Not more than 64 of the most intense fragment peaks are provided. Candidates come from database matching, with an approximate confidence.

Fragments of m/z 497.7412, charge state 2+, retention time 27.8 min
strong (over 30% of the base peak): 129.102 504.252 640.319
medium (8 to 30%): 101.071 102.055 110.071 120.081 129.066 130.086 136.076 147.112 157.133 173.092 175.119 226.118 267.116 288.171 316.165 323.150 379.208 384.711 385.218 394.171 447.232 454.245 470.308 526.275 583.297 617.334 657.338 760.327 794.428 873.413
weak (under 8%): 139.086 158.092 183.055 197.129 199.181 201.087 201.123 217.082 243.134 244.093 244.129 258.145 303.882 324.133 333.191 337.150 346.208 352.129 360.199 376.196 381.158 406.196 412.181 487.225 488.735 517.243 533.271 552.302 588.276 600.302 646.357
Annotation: 640.319 y6, 175.119 y1, 583.297 y5, 379.208 y3, 101.071 Q immonium, 526.275 y4, 120.081 F immonium, 394.171 b4-H2O, 384.711 y7²⁺, 158.092 y1-NH3, 412.181 b4, 376.196 y7-NH3²⁺, 337.150 b7²⁺, 488.735 precursor-H2O²⁺
Matches: {"[Gln->pyro-Glu]-QDKGGFGFR": 0.99}
Modifications: cyclisation to pyroglutamate on the N-terminus
Elemental formula: C45H63N13O13
Calculated mass: 993.4668 Da
Explained intensity: 29%
Bonds covered: 7 of 8
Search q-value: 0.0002
Protein: Eukaryotic translation initiation factor 4H (EIF4H, Q15056)
Position in protein: 121-129
Protein's organism: Homo sapiens
Probable second peptide in the scan: GADIKDC[Carbamidomethyl]LIGSGQR, charge 3, m/z 497.25; its peaks: 129.066 b2, 244.093 b3, 360.199 y3, 447.232 y4, 504.252 y5, 600.302 b6, 617.334 y6, 760.327 b7, 873.413 b8

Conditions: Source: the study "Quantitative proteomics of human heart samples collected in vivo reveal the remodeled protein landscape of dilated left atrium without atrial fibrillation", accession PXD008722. Species: Homo sapiens. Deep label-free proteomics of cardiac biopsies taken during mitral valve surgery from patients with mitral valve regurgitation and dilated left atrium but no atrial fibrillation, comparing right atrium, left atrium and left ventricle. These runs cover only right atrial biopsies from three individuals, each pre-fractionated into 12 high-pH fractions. The sample: material: right atrium biopsy; clinical group: mitral valve regurgitation; fraction: 10. Proteins were proteolysed with trypsin. Peptides were fragmented with HCD and the spectra were recorded on Q Exactive.